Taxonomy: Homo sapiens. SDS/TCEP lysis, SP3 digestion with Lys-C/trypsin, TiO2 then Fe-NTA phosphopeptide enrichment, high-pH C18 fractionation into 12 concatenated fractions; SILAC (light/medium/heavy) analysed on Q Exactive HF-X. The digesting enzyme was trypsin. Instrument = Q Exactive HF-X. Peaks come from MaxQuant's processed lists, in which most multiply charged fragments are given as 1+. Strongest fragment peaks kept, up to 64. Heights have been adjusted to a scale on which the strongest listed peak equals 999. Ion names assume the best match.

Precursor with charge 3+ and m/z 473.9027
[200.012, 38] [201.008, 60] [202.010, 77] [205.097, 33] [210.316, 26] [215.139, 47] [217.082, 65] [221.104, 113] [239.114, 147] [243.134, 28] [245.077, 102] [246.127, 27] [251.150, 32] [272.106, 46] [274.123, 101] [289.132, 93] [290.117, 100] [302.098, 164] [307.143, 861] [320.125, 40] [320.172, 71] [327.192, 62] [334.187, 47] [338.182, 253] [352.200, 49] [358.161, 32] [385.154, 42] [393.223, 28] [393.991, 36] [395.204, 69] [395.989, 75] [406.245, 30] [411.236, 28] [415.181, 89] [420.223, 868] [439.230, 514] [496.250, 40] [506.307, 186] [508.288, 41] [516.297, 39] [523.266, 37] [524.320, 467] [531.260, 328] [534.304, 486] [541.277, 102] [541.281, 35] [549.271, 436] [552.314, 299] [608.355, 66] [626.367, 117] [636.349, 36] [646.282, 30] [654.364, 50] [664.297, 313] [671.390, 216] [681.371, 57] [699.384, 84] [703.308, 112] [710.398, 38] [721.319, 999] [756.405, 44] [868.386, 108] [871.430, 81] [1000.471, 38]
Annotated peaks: nothing assigned
Proposed sequence: not identified
Neutral mass: 1418.686 Da